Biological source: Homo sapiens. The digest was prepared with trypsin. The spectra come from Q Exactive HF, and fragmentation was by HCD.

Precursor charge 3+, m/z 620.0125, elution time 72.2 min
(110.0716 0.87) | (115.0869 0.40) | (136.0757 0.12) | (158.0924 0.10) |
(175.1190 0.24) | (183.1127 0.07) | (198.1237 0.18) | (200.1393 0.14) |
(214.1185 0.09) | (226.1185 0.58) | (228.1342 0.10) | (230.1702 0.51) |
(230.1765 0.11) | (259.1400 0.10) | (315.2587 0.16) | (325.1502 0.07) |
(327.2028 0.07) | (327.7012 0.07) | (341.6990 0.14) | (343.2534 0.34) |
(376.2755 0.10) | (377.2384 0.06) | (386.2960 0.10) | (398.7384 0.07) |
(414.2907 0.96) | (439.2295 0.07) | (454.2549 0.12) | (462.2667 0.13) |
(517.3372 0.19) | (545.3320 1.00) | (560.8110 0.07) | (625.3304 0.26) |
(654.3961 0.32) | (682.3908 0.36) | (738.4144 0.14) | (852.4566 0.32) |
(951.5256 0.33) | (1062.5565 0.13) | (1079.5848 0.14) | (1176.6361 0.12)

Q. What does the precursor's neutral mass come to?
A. The calculation (m/z − 1.00728) × 3 returns 1857.016 Da.

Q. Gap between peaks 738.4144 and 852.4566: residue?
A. The peaks are 114.0422 apart, matching asparagine (N) with residue mass 114.0429.

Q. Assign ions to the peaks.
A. b3 = 545.3320 | b2 = 414.2907 | imm H = 110.0716 | int. PQ = 226.1185 | tag ion = 230.1702 | b4 = 682.3908 | b1 = 343.2534 | y8 = 951.5256 | a4 = 654.3961 | y7 = 852.4566 | y5 = 625.3304 | y1 = 175.1190 | a3 = 517.3372 | int. PQ-CO = 198.1237 | a1 = 315.2587 | y9 = 1079.5848 | int. QV-CO = 200.1393 | b4(2+) = 341.6990 | y6 = 738.4144 | y4 = 462.2667 | y9-NH3 = 1062.5565 | b6(2+) = 454.2549 | imm Y = 136.0757 | y10 = 1176.6361 | y2-NH3 = 259.1400 | a2 = 386.2960 | y1-NH3 = 158.0924 | int. QV = 228.1342 | int. VN = 214.1185 | int. PQVN = 439.2295 | b8(2+) = 560.8110 | int. VNI = 327.2028

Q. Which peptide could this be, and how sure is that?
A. [TMT6plex]-IAMHPQVNIYSVTR
Est. probability: 0.99

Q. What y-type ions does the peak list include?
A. y1, y4, y5, y6, y7, y8, y9 and y10.

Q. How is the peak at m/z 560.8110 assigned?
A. The signal at m/z 560.8110 corresponds to b8(2+), namely the first 8 residues (IAMHPQVN), charge 2+.

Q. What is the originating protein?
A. Fascin (FSCN1, Q16658), residues 136 to 149.